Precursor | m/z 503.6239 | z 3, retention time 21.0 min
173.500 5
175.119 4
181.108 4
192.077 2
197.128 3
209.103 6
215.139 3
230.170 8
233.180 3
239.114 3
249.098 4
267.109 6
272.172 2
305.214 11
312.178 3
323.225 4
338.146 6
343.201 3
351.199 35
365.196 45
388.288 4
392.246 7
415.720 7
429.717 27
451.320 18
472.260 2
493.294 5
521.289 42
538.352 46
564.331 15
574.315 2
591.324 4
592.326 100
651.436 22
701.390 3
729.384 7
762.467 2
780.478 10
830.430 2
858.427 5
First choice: [+304.2071]-YQDFLSK[+304.2071], very likely, 95%
Modifications: a TMTpro tag on the N-terminus and a TMTpro tag on K7
Intensity explained: 21%
Backbone bonds with an ion: 3 of 6
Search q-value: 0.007
Protein's organism: Rattus norvegicus
Precursor neutral mass: 1507.850 Da
Residues the ladder does not order: Y1-F4
Fragment annotation:
451.320	y1
538.352	y2
651.436	y3
858.427	b4
305.214	tag ion

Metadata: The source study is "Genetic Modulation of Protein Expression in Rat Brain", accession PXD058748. The material is from Rattus norvegicus. Sample details: material: whole brain. Enzyme: trypsin. The peptide ions were fragmented by HCD; the mass spectrometer was Orbitrap Fusion.